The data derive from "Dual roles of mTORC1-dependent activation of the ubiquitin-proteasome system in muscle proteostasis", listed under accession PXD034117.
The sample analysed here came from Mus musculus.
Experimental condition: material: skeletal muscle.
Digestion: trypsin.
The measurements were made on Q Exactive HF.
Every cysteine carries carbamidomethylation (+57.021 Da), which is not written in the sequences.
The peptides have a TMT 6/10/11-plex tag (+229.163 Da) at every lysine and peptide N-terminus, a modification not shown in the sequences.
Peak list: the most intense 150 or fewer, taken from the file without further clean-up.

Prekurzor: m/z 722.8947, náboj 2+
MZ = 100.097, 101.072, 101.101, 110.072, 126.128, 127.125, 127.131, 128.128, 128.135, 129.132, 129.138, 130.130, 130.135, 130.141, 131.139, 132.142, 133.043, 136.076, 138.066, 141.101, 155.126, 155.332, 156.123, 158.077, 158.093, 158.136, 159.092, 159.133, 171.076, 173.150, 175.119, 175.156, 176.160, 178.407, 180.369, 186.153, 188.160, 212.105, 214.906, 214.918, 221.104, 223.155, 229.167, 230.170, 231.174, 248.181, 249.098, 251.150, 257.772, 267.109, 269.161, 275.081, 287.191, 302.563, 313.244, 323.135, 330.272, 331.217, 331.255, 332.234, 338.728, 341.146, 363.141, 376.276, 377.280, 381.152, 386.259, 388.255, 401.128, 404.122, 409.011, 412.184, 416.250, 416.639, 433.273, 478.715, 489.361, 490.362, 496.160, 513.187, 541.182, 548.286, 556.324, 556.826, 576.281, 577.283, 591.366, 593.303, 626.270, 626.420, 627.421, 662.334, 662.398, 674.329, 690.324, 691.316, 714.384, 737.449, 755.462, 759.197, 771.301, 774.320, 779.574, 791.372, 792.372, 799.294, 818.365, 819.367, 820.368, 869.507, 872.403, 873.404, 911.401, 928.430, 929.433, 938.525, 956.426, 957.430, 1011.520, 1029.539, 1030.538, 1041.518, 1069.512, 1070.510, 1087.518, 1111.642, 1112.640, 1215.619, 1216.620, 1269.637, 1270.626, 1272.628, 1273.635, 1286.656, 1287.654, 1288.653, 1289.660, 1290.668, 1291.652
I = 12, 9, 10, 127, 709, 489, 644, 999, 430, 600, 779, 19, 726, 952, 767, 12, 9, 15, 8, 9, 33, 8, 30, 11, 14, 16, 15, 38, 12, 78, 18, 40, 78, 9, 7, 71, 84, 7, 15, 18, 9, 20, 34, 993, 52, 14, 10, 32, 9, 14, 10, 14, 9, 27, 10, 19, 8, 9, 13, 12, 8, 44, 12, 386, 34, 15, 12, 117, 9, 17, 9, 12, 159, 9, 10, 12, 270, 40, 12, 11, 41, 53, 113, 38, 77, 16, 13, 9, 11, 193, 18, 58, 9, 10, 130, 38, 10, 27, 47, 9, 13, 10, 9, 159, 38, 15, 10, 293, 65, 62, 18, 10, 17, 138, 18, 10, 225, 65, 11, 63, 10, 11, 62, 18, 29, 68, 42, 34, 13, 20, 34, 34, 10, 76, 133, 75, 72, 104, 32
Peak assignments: 128.128 reporter ion | 230.170 intact tag | 130.141 reporter ion | 129.138 reporter ion | 131.139 reporter ion | 130.135 reporter ion | 126.128 reporter ion | 127.131 reporter ion | 129.132 reporter ion | 127.125 reporter ion | 128.135 reporter ion | 376.276 y1 | 819.367 b4 | 489.361 y2 | 956.426 b5 | 626.420 y3 | 791.372 a4 | 416.250 b1 | 928.430 a5 | 690.324 b3 | 110.072 imm(H) | 388.255 a1 | 576.281 b2 | 957.430 b5 13C | 820.368 b4 13C | 1029.539 y6 | 1069.512 b6 | 869.507 y5 | 662.334 a3 | 548.286 a2 | 231.174 intact tag 13C | 755.462 y4 | 541.182 int CNEH | 490.362 y2 13C | 792.372 a4 13C | 377.280 y1 13C | 251.150 int HL | 737.449 y4-H2O | 223.155 int HL-CO | 130.130 reporter ion | 929.433 a5 13C | 1070.510 b6 13C | 627.421 y3 13C | 404.122 int CNE | 577.283 b2 13C | 381.152 int NEH | 159.092 imm(W) | 267.109 int EH | 275.081 int CN | 478.715 b5^2 | 363.141 int NEH-H2O | 132.142 reporter ion 13C | 1011.520 y6-H2O | 1041.518 a6 | 1030.538 y6 13C | 714.384 parent-NH3^2 | 249.098 int EH-H2O | 133.043 imm(C(cam))
Candidates:
1. WCNEHLK | 99%
Elemental formula: C59[13C]8H103N15[15N]2O16S
Calculated monoisotopic mass: 1443.7698 Da
Mass error: +3.5 ppm
Matched intensity: 84%
Bond coverage: 6 of 6
Neutral mass: 1443.775 Da
Order not fixed by the main ion series: none